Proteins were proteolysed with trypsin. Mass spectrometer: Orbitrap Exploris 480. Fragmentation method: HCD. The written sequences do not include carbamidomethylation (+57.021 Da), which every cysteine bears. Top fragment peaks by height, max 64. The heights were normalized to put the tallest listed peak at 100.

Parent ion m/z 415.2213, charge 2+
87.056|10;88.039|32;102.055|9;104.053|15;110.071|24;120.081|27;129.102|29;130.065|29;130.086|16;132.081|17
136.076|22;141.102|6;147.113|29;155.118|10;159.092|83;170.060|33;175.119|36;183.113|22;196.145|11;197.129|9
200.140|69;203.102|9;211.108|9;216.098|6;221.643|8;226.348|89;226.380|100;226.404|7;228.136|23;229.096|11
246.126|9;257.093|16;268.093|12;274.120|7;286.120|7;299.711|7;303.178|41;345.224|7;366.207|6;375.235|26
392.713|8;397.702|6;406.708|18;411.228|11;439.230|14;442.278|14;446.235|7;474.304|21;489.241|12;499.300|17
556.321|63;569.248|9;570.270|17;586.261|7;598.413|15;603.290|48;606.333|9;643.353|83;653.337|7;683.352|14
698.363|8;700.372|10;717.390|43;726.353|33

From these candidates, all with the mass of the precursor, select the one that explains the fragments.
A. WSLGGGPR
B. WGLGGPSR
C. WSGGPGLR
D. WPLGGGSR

C. Totals of matched b and y ions: 4 for A, 2 for B, 8 for C and 2 for D.

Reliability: almost certain
Fragment matches: imm. W at 159.092, y7 at 643.353, y6 at 556.321, y1 at 175.119, prec-NH3^2 at 406.708, y5 at 499.300, y4 at 442.278, a2 at 246.126, y4^2 at 221.643, b2 at 274.120, y3 at 345.224